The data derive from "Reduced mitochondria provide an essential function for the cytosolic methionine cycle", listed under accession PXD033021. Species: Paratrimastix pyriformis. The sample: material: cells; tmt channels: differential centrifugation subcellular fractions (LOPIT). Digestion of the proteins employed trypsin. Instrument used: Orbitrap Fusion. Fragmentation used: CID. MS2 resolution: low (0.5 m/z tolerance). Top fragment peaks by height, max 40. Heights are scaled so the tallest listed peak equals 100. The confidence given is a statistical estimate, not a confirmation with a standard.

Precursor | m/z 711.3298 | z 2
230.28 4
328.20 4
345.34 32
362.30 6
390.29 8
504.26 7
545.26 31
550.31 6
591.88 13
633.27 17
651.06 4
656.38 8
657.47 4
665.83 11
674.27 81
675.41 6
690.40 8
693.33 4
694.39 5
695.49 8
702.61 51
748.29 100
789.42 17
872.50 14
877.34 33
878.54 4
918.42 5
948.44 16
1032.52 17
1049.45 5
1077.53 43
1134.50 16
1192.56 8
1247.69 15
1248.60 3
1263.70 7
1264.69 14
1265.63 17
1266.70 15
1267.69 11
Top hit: [TMT6plex]-C[Carbamidomethyl]NEDEAEGLR (confidence 99%)
Modified residues: a TMT 6/10/11-plex tag on the N-terminus and carbamidomethylation on C1
Mass error: -0.4 ppm
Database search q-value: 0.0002
Order taken from the database: none
Matched peaks:
345.34: y3
545.26: y5
674.27: y6
789.42: y7
918.42: y8
1032.52: y9
390.29: b1
504.26: b2
633.27: b3
748.29: b4
877.34: b5
948.44: b6
1077.53: b7
1134.50: b8
1247.69: b9
328.20: y3-17
656.38: y6-18
362.30: a1
1049.45: a7
702.61: precursor-18^2
675.41: y6 13C
1248.60: b9 13C